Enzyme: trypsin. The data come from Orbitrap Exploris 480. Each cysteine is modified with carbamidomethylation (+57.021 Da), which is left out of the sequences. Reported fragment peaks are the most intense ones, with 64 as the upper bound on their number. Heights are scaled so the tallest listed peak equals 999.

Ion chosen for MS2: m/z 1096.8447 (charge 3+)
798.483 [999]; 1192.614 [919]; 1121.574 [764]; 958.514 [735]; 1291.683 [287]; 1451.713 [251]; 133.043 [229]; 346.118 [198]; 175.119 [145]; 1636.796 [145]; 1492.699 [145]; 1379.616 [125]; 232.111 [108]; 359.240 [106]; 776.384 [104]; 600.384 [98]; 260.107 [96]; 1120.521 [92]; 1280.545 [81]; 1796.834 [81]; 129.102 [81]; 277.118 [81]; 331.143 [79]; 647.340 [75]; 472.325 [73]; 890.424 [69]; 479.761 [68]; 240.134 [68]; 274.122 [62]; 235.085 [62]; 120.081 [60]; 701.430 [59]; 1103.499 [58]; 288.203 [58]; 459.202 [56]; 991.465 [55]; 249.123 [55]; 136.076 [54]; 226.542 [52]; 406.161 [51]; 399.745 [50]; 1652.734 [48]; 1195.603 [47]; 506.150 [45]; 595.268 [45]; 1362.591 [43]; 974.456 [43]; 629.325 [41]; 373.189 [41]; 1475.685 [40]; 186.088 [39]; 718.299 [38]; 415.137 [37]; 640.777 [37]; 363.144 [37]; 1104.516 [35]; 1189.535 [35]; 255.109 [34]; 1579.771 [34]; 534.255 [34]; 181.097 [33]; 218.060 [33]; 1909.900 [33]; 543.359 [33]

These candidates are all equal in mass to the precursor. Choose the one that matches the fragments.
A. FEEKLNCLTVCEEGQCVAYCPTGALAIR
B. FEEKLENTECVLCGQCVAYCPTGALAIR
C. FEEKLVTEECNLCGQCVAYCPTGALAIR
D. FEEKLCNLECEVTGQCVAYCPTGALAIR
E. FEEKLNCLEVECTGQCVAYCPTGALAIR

Answer: B

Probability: 99%
Annotated peaks: 175.119 is y1; 288.203 is y2; 359.240 is y3; 472.325 is y4; 543.359 is y5; 600.384 is y6; 701.430 is y7; 798.483 is y8; 399.745 is y8^2; 958.514 is y9; 479.761 is y9^2; 1121.574 is y10; 1192.614 is y11; 1291.683 is y12; 1451.713 is y13; 1579.771 is y14; 1636.796 is y15; 1796.834 is y16; 1909.900 is y17; 277.118 is b2; 406.161 is b3; 534.255 is b4; 647.340 is b5; 776.384 is b6; 890.424 is b7; 991.465 is b8; 1120.521 is b9; 1280.545 is b10; 640.777 is b10^2; 1379.616 is b11; 1492.699 is b12; 1652.734 is b13; 629.325 is b5-H2O; 1103.499 is b9-NH3; 1362.591 is b11-NH3; 1475.685 is b12-NH3; 249.123 is a2; 186.088 is internal-GQ; 218.060 is internal-CG; 232.111 is internal-CV-CO; 260.107 is internal-CV; 274.122 is internal-LC; 331.143 is internal-LCG; 346.118 is internal-CGQ; 373.189 is internal-CVL; 459.202 is internal-LCGQ; 506.150 is internal-CGQC; 120.081 is F immonium; 133.043 is C(cam) immonium; 136.076 is Y immonium